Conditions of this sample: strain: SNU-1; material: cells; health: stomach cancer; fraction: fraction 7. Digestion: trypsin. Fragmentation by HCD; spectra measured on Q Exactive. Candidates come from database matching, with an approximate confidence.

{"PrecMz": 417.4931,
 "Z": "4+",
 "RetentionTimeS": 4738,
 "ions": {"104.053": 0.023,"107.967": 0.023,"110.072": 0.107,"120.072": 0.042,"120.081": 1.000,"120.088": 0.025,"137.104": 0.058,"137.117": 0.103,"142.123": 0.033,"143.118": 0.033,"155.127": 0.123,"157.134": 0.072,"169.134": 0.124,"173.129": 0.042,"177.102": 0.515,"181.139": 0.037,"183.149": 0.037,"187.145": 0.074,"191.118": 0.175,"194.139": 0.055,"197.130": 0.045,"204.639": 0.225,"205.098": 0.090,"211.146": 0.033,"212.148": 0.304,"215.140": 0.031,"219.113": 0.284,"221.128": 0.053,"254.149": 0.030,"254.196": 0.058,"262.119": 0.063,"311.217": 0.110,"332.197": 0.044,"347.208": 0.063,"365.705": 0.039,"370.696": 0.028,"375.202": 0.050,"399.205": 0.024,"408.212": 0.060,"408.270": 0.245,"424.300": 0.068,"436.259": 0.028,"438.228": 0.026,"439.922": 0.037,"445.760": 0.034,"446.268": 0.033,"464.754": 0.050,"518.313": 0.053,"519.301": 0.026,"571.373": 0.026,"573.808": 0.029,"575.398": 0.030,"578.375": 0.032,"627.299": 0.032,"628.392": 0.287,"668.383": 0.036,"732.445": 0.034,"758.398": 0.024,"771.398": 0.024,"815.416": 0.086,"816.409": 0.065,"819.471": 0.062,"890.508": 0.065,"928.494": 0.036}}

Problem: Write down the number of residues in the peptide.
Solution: The peptide has 16 residues.

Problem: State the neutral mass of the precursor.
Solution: 1665.943 Da, the result of (m/z minus 1.00728) times 4.

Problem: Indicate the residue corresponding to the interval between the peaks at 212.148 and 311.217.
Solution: The spacing comes out at 99.069. That corresponds to valine (V), residue mass 99.068.

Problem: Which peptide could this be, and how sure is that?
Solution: FALPTAHHTLGLPVGK[+8.0142] (almost certain, 99%)

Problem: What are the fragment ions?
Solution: 120.081 [immonium F], 212.148 [y2], 219.113 [b2], 408.270 [y4], 204.639 [y4²⁺], 191.118 [a2], 169.134 [int PV-CO], 155.127 [y1], 311.217 [y3], 110.072 [immonium H], 137.117 [y1-H2O], 187.145 [int TL-CO], 194.139 [y2-H2O], 197.130 [int PV], 332.197 [b3], 183.149 [int LP-CO], 668.383 [y13²⁺], 211.146 [int LP], 578.375 [y6], 215.140 [int TL], 254.149 [int PVG], 573.808 [b11²⁺], 438.228 [b8²⁺]

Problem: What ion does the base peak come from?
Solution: The m/z 120.081 peak is immonium F, meaning the immonium ion of phenylalanine.

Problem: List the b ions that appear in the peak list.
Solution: b2, b3, b8 and b11.

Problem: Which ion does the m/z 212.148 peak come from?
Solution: You are looking at y2 at m/z 212.148, which corresponds to the last 2 residues (GK), charge 1+.